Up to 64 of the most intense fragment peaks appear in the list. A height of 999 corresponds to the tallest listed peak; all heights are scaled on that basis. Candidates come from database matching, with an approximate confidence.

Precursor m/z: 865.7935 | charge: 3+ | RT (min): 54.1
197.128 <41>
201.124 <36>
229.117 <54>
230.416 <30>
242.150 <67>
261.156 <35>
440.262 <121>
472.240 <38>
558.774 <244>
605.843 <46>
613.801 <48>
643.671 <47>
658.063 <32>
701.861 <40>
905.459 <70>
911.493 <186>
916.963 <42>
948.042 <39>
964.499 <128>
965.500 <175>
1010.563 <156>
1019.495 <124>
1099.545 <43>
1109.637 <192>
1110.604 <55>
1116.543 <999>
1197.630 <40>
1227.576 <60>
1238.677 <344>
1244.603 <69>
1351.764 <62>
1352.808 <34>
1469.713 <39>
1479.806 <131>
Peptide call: KPWLLTGDVVEIQPNGSMNIIDR (prob. 90%)
Mods: none
Elemental formula: C115H187N31O35S
Theoretical neutral mass: 2594.3527 Da
Bonds covered: 8 of 22
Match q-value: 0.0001
Observed mass: 2594.359 Da
Order not shown by the fragments: K1-D8, G16-R23
Peak annotations: internal-VE-CO = 201.124, internal-VE = 229.117, internal-IQ = 242.150, y10^2 = 558.774, y11-H2O^2 = 613.801, y8 = 905.459, b8 = 911.493, b9 = 1010.563, y9 = 1019.495, b10 = 1109.637, y10 = 1116.543, y11-NH3 = 1227.576, b11 = 1238.677, y11 = 1244.603, b12 = 1351.764, y13-NH3 = 1469.713, b13 = 1479.806

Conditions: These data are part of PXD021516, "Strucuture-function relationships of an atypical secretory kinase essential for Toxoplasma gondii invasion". Sample source (organism): Toxoplasma gondii GT1. Proteins were proteolysed with trypsin. The instrument in this experiment was Q Exactive Plus.